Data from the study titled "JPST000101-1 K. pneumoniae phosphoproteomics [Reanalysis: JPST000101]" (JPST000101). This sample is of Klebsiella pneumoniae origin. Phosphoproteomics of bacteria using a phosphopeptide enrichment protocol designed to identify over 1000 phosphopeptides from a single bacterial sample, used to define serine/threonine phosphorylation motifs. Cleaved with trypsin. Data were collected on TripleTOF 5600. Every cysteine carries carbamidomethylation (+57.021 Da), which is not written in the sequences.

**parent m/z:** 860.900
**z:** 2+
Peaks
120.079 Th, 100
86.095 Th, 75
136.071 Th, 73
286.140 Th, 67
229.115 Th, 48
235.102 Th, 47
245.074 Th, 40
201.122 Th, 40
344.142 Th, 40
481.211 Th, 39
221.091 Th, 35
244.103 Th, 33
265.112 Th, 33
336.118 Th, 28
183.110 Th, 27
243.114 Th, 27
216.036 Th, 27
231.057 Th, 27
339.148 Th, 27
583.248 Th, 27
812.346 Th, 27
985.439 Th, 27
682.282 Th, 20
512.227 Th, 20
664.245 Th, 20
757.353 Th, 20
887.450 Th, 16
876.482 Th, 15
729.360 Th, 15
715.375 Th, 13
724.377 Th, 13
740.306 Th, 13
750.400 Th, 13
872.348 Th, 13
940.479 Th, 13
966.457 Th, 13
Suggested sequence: DLGVEDENILLDDFGG
Confidence: probable
Elemental formula: C74H113N17O30
Intensity explained: 34%
Cleavages seen: 4 of 15
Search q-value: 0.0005
Organism: Klebsiella pneumoniae
Residues the ladder does not order: D1-L2, V4-N8, L10-G16
Assignments: immonium L/I = 86.095 | immonium F = 120.079 | a2 = 201.122 | b2 = 229.115 | b3 = 286.140 | b7-H2O = 740.306 | b8 = 872.348 | b9 = 985.439